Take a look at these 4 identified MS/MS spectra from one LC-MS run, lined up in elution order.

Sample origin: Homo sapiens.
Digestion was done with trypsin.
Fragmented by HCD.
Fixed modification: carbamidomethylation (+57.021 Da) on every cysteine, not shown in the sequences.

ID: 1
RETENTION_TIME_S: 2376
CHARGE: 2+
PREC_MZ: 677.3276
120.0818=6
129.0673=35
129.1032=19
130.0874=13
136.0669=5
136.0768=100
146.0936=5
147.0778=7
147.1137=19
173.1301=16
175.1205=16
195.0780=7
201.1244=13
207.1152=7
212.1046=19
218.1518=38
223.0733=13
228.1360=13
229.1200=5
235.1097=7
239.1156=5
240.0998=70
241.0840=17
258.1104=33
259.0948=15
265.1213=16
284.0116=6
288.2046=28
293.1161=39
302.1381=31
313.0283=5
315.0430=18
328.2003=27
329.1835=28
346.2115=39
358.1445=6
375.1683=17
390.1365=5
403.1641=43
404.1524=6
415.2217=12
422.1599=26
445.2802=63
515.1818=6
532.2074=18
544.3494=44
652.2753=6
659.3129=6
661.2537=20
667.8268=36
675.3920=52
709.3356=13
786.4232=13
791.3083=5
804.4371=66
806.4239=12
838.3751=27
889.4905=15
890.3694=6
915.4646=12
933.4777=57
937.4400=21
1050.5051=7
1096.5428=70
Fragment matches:
147.1137,y1 +K
218.1518,y2 +A
346.2115,y3 +Q
445.2802,y4 +V
544.3494,y5 +V
675.3920,y6 +M
804.4371,y7 +E
933.4777,y8 +E
1096.5428,y9 +Y
258.1104,b2 +Q(deam)Q
129.1032,y1-H2O
130.0874,y1-NH3
201.1244,y2-NH3
328.2003,y3-H2O
329.1835,y3-NH3
786.4232,y7-H2O
915.4646,y8-H2O
240.0998,b2-H2O
241.0840,b2-NH3
403.1641,b3-H2O
404.1524,b3-NH3
532.2074,b4-H2O
661.2537,b5-H2O
228.1360,internal VQ
259.0948,internal EE
265.1213,internal YE-CO
293.1161,internal YE
390.1365,internal EEM
422.1599,internal YEE
136.0768,Imm-Y
Match: Q(deam)QYEEMVVQAK
Conf.: highly likely, 85%
Competing matches: QQ(deam)YEEMVVQAK (less likely, 10%)
The site of the modification is ambiguous.
Monoisotopic mass: 1352.6282 Da
Precursor error: +9.2 ppm

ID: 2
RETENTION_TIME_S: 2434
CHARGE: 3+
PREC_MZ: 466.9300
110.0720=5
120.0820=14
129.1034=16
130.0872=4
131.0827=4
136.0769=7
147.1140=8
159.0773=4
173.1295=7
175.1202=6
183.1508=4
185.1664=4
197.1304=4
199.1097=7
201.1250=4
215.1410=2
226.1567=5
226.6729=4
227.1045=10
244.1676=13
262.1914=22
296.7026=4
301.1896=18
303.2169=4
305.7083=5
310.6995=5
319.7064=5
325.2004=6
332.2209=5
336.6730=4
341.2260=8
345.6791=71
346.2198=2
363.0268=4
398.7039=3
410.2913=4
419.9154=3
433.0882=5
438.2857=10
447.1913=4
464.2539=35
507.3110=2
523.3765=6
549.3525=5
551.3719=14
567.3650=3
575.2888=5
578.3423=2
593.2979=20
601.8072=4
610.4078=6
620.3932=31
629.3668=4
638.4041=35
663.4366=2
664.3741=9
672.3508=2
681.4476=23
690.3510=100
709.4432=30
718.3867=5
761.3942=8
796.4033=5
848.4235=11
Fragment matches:
147.1140,y1 +K
244.1676,y2 +P
301.1896,y3 +G
464.2539,y4 +Y
593.2979,y5 +E
690.3510,y6 +P
345.6791,y6++
761.3942,y7 +A
848.4235,y8 +S
664.3741,y12++
325.2004,b3 +APR
438.2857,b4 +L
551.3719,b5 +L
638.4041,b6 +S
319.7064,b6++
709.4432,b7 +A
129.1034,y1-H2O
130.0872,y1-NH3
226.1567,y2-H2O
575.2888,y5-H2O
336.6730,y6-H2O++
620.3932,b6-H2O
310.6995,b6-H2O++
346.2198,b7-H2O++
410.2913,a4
523.3765,a5
610.4078,a6
681.4476,a7
131.0827,internal SA-CO
159.0773,internal SA
173.1295,internal LS-CO
199.1097,internal PE-CO
201.1250,internal LS
227.1045,internal PE
447.1913,internal PEYG
567.3650,internal PRLLS
136.0769,Imm-Y
Match: APRLLSAPEYGPK
Conf.: highly likely, 90%
Competing matches: -
Monoisotopic mass: 1397.7667 Da
Precursor error: +1.1 ppm

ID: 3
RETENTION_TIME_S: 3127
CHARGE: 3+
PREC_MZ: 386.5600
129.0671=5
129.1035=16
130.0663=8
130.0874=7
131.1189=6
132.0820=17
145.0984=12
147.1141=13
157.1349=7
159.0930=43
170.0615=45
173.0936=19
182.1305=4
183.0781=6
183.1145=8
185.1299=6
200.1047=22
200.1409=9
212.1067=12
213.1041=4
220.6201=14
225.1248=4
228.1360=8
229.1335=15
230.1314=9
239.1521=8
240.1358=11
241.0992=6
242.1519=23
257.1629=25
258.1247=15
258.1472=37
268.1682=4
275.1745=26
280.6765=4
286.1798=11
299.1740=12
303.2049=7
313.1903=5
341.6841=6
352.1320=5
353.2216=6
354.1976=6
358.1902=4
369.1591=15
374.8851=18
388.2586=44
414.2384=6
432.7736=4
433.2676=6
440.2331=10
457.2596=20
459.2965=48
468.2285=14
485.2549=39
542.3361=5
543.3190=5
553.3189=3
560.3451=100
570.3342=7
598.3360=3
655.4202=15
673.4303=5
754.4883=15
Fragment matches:
147.1141,y1 +K
275.1745,y2 +Q
388.2586,y3 +L
459.2965,y4 +A
560.3451,y5 +T
280.6765,y5++
673.4303,y6 +L
258.1247,b2 +WA
485.2549,b4 +QV
598.3360,b5 +L
129.1035,y1-H2O
130.0874,y1-NH3
257.1629,y2-H2O
258.1472,y2-NH3
542.3361,y5-H2O
543.3190,y5-NH3
655.4202,y6-H2O
754.4883,y7-H2O
369.1591,b3-NH3
468.2285,b4-NH3
230.1314,a2
358.1902,a3
457.2596,a4
145.0984,internal TA-CO
157.1349,internal AL-CO
173.0936,internal TA
185.1299,internal AL
200.1047,internal AQ
200.1409,internal QV-CO
228.1360,internal QV
242.1519,internal LQ
268.1682,internal LTA-H2O
286.1798,internal LTA
299.1740,internal AQV
313.1903,internal ALQ
414.2384,internal TALQ
159.0930,Imm-W
Match: WAQVLTALQK
Conf.: highly likely, 90%
Competing matches: -
Monoisotopic mass: 1156.6604 Da
Precursor error: -2.0 ppm

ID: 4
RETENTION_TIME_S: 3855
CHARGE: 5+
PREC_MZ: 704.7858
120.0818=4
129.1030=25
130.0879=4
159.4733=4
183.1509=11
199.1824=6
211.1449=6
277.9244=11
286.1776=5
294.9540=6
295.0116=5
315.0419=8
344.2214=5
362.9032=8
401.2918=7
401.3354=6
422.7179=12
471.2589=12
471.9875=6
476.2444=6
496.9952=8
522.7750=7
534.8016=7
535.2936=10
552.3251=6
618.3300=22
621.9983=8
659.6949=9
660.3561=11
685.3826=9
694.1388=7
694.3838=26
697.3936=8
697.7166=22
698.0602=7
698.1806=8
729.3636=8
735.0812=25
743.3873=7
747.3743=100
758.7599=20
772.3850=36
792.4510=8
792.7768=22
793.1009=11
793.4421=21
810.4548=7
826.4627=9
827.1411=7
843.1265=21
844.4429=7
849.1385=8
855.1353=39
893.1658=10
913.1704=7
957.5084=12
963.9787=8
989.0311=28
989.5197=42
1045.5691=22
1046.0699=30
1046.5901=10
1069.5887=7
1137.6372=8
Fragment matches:
772.3850,y7
810.4548,y15++
621.9983,y17+++ +ED
989.0311,y18++ +L
659.6949,y18+++
1045.5691,y19++ +I
735.0812,y20+++ +L
1137.6372,y21++ +A
758.7599,y21+++
792.4510,y22+++ +T
855.1353,y24+++ +ST
471.2589,b4
618.3300,b5 +F
747.3743,b6 +E
422.7179,b7++ +P
957.5084,b8 +L
522.7750,b9++ +S
129.1030,y1-H2O
130.0879,y1-NH3
729.3636,b6-H2O
183.1509,internal PL-CO
211.1449,internal PL
286.1776,internal TAL
120.0818,Imm-F
1046.0699,y19++ iso1
Match: KNLDFEPLSTTALILEDRPANLPAKPAEEAQK
Conf.: highly likely, 90%
Competing matches: -
Monoisotopic mass: 3518.8621 Da
Precursor error: +8.7 ppm